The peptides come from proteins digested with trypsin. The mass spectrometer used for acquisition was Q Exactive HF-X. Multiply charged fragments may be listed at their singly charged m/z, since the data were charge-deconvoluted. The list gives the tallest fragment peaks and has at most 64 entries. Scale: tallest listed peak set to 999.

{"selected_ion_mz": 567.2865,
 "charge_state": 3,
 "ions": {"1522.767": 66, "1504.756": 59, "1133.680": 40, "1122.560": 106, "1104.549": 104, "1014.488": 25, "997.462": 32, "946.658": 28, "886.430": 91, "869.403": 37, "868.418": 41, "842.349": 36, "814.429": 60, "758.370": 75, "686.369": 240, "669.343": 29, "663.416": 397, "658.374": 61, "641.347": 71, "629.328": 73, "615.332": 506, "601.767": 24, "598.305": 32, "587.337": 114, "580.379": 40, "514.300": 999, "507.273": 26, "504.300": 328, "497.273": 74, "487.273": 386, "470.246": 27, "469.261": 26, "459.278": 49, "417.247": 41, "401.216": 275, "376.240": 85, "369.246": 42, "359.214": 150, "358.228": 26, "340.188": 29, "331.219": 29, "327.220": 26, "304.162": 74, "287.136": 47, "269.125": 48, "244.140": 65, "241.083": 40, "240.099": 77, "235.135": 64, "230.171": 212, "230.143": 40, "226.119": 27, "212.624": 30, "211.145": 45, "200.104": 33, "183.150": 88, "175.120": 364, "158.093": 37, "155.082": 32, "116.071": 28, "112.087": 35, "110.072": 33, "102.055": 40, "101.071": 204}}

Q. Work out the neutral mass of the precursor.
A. 1698.838 Da, obtained as 3 × (m/z − 1.00728).

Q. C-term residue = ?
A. Arginine (R)

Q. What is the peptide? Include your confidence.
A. (+229.16)-EQQAQQEDPIER, 0.99

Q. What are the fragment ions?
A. 101.071 is imm(Q), 102.055 is imm(E), 112.087 is imm(R-NH3), 158.093 is y1-NH3+, 175.120 is y1+, 183.150 is internal PI-CO, 200.104 is internal QA, 211.145 is internal PI, 230.171 is whole tag, 287.136 is y2-NH3+, 304.162 is y2+, 331.219 is a1+, 340.188 is internal PIE, 359.214 is b1+, 417.247 is y3+, 459.278 is a2+, 469.261 is b2-H2O+, 470.246 is b2-NH3+, 487.273 is b2+, 497.273 is y4-NH3+, 514.300 is y4+, 587.337 is a3+, 598.305 is b3-NH3+, 615.332 is b3+, 629.328 is y5+, 658.374 is a4+, 669.343 is b4-NH3+, 686.369 is b4+, 758.370 is y6+, 814.429 is b5+, 868.418 is y7-H2O+, 869.403 is y7-NH3+, 886.430 is y7+, 997.462 is y8-NH3+, 1014.488 is y8+

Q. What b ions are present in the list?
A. b1, b2, b3, b4 and b5.

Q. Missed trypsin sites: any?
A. No site was missed.

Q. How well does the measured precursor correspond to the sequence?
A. The calculated value is m/z 567.2865, and the resulting error is +0.1 ppm.

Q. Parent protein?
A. Rab GTPase-activating protein 1 (RABGAP1, Q9Y3P9), residues 826 to 837.